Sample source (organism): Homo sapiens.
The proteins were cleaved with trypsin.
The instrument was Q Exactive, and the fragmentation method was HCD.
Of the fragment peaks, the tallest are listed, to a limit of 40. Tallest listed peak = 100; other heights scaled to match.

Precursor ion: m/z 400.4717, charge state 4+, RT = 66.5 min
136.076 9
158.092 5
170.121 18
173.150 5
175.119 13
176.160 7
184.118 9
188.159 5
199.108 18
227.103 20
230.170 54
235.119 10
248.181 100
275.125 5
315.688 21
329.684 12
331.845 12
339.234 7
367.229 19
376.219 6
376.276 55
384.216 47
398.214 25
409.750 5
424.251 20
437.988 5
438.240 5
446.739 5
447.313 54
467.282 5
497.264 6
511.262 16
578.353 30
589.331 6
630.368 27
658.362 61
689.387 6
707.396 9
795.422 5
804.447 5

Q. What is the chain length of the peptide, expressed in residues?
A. Residue count: 10.

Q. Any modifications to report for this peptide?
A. Yes. Present: a TMT 6/10/11-plex tag on the N-terminus and a TMT 6/10/11-plex tag on K10.

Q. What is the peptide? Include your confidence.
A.
1) [TMT6plex]-HGPHHPEMAK[TMT6plex], 99%

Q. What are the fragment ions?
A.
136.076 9 ?
158.092 5 ?
170.121 18 ?
173.150 5 ?
175.119 13 ?
176.160 7 ?
184.118 9 b1++
188.159 5 ?
199.108 18 internal PE-CO
227.103 20 internal PE
230.170 54 cleaved tag
235.119 10 internal PH
248.181 100 ?
275.125 5 internal HH
315.688 21 ?
329.684 12 b4++
331.845 12 ?
339.234 7 a1+
367.229 19 b1+
376.219 6 ?
376.276 55 y1+
384.216 47 ?
398.214 25 b5++
409.750 5 ?
424.251 20 b2+
437.988 5 ?
438.240 5 ?
446.739 5 b6++
447.313 54 y2+
467.282 5 ?
497.264 6 ?
511.262 16 b7++
578.353 30 y3+
589.331 6 ?
630.368 27 a4+
658.362 61 b4+
689.387 6 y4-H2O+
707.396 9 y4+
795.422 5 b5+
804.447 5 y5+

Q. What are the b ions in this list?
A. b1, b2, b4, b5, b6 and b7.